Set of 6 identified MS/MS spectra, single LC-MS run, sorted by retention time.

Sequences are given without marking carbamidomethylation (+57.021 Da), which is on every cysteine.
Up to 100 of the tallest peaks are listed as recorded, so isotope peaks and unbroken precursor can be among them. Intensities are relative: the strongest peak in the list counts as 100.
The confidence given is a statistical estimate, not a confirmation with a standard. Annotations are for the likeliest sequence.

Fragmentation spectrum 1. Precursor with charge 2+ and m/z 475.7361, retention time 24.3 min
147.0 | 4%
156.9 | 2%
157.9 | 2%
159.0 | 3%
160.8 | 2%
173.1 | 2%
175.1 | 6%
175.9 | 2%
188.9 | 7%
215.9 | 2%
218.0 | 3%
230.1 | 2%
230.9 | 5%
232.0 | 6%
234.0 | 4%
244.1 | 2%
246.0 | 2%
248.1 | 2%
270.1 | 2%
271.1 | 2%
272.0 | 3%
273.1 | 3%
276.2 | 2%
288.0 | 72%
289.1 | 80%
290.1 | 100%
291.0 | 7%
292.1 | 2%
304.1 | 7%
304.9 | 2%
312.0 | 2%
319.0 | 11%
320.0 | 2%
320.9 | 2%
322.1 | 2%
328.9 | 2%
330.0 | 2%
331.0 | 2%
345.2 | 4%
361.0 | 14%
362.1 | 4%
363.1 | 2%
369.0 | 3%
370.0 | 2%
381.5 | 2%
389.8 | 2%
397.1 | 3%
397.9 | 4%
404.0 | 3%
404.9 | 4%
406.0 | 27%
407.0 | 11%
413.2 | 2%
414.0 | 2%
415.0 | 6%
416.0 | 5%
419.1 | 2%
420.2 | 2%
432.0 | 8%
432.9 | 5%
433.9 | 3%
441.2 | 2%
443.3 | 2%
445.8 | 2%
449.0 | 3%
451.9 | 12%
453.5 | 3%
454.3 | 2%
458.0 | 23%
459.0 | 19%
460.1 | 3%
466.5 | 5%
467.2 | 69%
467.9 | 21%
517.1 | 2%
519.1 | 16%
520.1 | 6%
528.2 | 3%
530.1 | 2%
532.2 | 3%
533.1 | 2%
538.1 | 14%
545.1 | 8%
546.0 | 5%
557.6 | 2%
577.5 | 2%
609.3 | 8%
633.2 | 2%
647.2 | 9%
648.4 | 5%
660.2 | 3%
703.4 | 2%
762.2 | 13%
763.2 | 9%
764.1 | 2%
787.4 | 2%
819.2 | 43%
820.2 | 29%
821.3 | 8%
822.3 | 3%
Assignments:
147.0  y1
188.9  b2
218.0  y2
304.1  b3
319.0  y3
404.0  a4
406.0  y4
414.0  b4-H2O
415.0  b4-NH3
432.0  b4
517.1  a5
519.1  y5
520.1  y5 13C
545.1  b5
647.2  y6
762.2  y7
819.2  y8
820.2  y8 13C
Proposed peptides: {"MGDQLSTAK": "near certain"}
Precursor error: +4.0 ppm | Share of listed intensity explained: 24% | Bond coverage: 8 of 8 | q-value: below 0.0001

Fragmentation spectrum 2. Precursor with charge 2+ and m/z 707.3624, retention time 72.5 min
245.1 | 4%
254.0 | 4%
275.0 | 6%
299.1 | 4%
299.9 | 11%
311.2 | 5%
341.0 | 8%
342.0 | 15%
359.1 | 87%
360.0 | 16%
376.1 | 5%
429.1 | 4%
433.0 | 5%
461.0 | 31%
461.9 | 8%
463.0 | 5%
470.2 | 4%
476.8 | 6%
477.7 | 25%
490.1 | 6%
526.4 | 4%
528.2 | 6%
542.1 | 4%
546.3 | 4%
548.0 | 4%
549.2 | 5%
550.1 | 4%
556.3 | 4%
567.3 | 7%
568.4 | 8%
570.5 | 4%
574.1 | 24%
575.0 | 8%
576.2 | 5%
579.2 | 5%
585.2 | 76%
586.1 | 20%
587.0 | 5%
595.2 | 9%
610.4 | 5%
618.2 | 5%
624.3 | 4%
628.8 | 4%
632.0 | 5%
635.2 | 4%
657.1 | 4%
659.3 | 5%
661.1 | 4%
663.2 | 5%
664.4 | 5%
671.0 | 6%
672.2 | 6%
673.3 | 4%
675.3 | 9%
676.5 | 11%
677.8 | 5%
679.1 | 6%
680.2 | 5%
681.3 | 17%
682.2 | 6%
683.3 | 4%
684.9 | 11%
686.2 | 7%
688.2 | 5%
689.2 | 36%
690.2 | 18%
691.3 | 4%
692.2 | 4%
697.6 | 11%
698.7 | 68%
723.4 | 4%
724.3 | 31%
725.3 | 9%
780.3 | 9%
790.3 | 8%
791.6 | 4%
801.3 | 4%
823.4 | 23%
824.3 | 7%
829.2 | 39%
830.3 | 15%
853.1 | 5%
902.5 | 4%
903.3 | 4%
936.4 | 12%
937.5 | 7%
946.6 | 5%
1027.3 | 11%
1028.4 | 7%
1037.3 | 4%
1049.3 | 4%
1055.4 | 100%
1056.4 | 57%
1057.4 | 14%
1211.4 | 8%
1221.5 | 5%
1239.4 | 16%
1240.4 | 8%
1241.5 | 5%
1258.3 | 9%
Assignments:
245.1  y2-NH3
275.0  b2
341.0  y3-H2O
342.0  y3-NH3
359.1  y3
360.0  y3 13C
433.0  a4
461.0  b4
461.9  b4 13C
477.7  y8^2+
574.1  b5
575.0  b5 13C
585.2  y5
586.1  y5 13C
698.7  parent-H2O^2+
724.3  y6-NH3
725.3  y6-NH3 13C
801.3  a7
823.4  y7-NH3
824.3  y7-NH3 13C
829.2  b7
830.3  b7 13C
936.4  y8-NH3
937.5  y8-NH3 13C
1027.3  a9
1037.3  b9-H2O
1055.4  b9
1056.4  b9 13C
1221.5  b11-H2O
1239.4  b11
1240.4  b11 13C
Proposed peptides: {"(pyro)-QYGELVRPEPSR": "near certain"}
Precursor error: +3.8 ppm | Share of listed intensity explained: 63% | Bond coverage: 6 of 11 | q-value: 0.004 | Source protein: ATP-dependent DNA helicase Rep (rep, P09980)

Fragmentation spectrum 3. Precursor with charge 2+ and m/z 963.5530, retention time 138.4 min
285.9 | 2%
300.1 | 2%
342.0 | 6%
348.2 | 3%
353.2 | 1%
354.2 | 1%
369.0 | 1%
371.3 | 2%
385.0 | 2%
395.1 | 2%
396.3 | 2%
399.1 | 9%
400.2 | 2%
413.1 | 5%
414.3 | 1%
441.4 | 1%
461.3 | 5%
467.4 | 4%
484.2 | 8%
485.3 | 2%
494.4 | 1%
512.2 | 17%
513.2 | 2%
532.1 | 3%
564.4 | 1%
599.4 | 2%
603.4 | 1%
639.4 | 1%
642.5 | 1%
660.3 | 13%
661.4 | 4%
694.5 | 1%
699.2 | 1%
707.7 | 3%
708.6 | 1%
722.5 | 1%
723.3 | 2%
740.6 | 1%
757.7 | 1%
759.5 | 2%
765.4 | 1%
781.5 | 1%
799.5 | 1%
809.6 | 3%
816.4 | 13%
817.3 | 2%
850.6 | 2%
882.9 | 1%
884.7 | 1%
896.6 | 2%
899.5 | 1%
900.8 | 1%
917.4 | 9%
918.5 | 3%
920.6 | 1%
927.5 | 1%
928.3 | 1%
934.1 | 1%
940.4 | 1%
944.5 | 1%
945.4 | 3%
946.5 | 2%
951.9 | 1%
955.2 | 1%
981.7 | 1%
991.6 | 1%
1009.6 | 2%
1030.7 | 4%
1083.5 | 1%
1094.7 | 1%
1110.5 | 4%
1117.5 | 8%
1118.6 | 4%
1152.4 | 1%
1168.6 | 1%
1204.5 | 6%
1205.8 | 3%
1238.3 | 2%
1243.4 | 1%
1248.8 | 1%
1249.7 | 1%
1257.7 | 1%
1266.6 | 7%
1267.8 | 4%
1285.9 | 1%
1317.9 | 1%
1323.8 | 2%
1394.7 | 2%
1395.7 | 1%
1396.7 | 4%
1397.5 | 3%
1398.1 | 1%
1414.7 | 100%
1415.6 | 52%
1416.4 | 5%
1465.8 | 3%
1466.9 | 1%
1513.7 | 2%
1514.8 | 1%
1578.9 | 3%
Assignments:
342.0  b3
348.2  y3
395.1  b4-H2O
413.1  b4
414.3  b4 13C
461.3  y4
484.2  a5
512.2  b5
513.2  b5 13C
532.1  y5
660.3  y7
661.4  y7 13C
707.7  y15^2+
816.4  y9
817.3  y9 13C
896.6  b9
917.4  y10
918.5  y10 13C
1110.5  b11
1117.5  y12
1118.6  y12 13C
1204.5  y13
1266.6  b13
1267.8  b13 13C
1396.7  y15-H2O
1414.7  y15
1415.6  y15 13C
1465.8  b16
1466.9  b16 13C
1578.9  b17
Proposed peptides: {"LLDAVPLSSLTGVGAALSNK": "near certain"}
Precursor error: +4.2 ppm | Share of listed intensity explained: 72% | Bond coverage: 12 of 19 | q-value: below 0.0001 | Source protein: ATP-dependent DNA helicase RecG (recG, Q8XD86)

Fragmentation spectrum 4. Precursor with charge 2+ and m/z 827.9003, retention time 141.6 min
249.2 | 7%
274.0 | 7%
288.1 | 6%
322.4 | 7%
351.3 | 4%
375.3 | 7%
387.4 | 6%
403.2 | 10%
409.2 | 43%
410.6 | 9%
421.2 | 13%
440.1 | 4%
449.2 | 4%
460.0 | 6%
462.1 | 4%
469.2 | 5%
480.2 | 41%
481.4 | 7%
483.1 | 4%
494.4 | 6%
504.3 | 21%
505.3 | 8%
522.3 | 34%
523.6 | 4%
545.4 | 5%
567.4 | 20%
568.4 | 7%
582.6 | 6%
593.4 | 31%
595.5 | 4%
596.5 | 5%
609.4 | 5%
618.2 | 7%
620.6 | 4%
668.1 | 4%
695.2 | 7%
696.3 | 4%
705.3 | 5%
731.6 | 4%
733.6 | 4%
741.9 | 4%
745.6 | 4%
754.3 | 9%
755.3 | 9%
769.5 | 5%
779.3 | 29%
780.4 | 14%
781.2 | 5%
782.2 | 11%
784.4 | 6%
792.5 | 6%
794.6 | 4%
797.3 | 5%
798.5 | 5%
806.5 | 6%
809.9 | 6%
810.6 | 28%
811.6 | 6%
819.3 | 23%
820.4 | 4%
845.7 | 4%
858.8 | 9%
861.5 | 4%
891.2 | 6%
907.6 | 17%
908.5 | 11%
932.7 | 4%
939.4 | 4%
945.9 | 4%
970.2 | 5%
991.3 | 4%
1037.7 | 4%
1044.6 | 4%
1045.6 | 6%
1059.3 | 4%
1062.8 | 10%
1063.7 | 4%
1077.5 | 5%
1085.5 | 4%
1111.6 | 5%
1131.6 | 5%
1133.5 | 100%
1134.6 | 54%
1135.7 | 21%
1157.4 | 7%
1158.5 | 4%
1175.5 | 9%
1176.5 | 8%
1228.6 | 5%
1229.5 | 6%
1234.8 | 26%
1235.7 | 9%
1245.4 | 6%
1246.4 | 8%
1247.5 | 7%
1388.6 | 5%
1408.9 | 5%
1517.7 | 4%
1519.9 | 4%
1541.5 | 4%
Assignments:
249.2  b2
288.1  b3-H2O
322.4  y2
403.2  b4-H2O
409.2  y3
421.2  b4
480.2  y4
481.4  y4 13C
504.3  b5-H2O
505.3  b5-H2O 13C
522.3  b5
567.4  y9^2+
593.4  y5
754.3  y13^2+
779.3  y6
780.4  y6 13C
907.6  y7
908.5  y7 13C
1044.6  b9-H2O
1133.5  y9
1134.6  y9 13C
1175.5  b10
1176.5  b10 13C
1228.6  b11-H2O
1229.5  b11-NH3
1234.8  y10
1235.7  y10 13C
1246.4  b11
1247.5  b11 13C
1388.6  y12-H2O
Proposed peptides: {"FTGDTPEQWLASFR": "near certain"}
Precursor error: +4.4 ppm | Share of listed intensity explained: 57% | Bond coverage: 10 of 13 | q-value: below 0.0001 | Source protein: Uncharacterized protein YrdB (yrdB, P45795)

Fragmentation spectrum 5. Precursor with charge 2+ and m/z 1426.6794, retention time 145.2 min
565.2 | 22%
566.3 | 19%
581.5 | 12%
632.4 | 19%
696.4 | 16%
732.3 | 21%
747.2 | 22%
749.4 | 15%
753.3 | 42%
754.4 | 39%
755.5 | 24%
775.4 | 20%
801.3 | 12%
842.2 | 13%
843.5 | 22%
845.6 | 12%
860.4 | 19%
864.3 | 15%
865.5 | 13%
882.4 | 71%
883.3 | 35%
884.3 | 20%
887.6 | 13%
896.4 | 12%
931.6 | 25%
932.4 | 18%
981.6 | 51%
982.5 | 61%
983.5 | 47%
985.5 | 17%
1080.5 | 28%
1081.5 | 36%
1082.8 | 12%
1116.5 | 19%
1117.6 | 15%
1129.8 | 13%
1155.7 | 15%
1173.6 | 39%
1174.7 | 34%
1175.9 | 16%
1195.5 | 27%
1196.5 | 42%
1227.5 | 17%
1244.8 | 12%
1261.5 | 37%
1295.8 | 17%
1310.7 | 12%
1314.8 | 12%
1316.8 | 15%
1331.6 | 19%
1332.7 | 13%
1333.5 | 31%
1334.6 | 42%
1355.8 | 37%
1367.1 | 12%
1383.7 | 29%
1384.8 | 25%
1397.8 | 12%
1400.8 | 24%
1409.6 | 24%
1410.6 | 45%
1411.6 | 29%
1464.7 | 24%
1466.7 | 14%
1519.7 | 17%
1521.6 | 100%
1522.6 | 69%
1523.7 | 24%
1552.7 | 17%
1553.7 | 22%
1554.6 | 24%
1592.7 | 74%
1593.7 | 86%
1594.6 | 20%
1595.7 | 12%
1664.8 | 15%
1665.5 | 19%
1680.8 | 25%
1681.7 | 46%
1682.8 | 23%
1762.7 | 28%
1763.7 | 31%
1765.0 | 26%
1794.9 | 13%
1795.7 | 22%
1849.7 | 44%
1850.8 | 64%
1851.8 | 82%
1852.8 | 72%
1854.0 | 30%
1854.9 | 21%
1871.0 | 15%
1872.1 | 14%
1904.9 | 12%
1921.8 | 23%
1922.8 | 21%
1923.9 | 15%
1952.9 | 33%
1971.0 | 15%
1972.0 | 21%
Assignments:
632.4  y6
747.2  y7
845.6  b8
860.4  y8
882.4  y18^2+
931.6  y9
985.5  b10-H2O
1116.5  y11
1117.6  y11 13C
1173.6  y12
1174.7  y12 13C
1261.5  y26^2+
1331.6  b14
1332.7  b14 13C
1333.5  y13
1464.7  y14
1519.7  b16
1521.6  y15
1522.6  y15 13C
1592.7  y16
1593.7  y16 13C
1762.7  y18
1763.7  y18 13C
1849.7  y19
1904.9  b20-NH3
1921.8  b20
1922.8  b20 13C
Proposed peptides: {"ISMISELASASGIAGMCGGQALDLDAEGK": "near certain"}
Precursor error: +1.4 ppm | Share of listed intensity explained: 34% | Bond coverage: 14 of 28 | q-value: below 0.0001 | Source protein: Farnesyl diphosphate synthase (ispA, P22939)

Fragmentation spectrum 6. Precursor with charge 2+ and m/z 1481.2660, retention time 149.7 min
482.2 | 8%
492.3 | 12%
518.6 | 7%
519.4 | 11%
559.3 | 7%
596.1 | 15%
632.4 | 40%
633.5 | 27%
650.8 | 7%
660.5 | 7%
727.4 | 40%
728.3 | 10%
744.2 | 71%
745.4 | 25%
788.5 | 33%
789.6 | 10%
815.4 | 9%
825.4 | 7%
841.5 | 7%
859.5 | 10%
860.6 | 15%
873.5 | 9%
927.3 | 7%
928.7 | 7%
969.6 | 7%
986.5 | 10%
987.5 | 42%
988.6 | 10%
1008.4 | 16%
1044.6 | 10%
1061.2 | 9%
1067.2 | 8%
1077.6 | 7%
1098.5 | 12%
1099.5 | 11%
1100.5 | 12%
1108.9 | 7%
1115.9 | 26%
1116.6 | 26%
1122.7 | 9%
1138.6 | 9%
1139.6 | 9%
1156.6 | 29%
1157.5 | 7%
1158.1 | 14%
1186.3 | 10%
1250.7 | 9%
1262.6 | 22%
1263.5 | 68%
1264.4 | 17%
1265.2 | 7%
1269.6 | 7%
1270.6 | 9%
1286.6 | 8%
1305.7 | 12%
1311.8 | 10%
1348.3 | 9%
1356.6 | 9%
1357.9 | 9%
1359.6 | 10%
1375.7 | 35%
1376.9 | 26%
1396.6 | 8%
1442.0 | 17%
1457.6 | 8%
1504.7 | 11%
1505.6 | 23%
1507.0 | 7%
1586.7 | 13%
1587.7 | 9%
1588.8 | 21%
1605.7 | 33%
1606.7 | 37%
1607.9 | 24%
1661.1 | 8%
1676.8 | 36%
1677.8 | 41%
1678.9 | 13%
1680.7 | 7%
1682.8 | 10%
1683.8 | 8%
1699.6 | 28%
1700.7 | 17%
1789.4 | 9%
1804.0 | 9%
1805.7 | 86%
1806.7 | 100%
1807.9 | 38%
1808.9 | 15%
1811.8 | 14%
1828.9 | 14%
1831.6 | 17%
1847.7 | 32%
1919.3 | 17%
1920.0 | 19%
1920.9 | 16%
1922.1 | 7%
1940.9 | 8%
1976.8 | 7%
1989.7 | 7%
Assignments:
519.4  y5
596.1  b7-NH3
632.4  y6
744.2  b8
745.4  b8 13C
788.5  y8
789.6  y8 13C
859.5  y9
969.6  y10-H2O
987.5  y10
988.6  y10 13C
1061.2  y20^2+
1098.5  y11-NH3
1099.5  y11-NH3 13C
1138.6  b12-H2O
1156.6  b12
1157.5  b12 13C
1262.6  y12
1356.6  b14
1375.7  y13
1396.6  y27^2+
1457.6  b15
1504.7  y14
1586.7  b16
1587.7  b16 13C
1588.8  y15-NH3
1605.7  y15
1606.7  y15 13C
1676.8  y16
1677.8  y16 13C
1682.8  b17-NH3
1683.8  b17-NH3 13C
1699.6  b17
1700.7  b17 13C
1805.7  y17
1806.7  y17 13C
1828.9  b18-H2O
Proposed peptides: {"AVAEGANMPTTIEATELFQQAGVLFAPGK": "near certain"}
Precursor error: +7.5 ppm | Share of listed intensity explained: 51% | Bond coverage: 14 of 28 | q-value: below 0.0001 | Source protein: NADP-specific glutamate dehydrogenase (gdhA, P00370)

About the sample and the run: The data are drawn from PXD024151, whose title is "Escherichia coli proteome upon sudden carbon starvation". Sample source (organism): Escherichia coli. Sample conditions: material: cells. Enzymatic digestion was performed using trypsin. Mass spectrometer LTQ Orbitrap Elite, fragmentation CID. Fragments were measured at unit resolution, so match them within 0.5 m/z.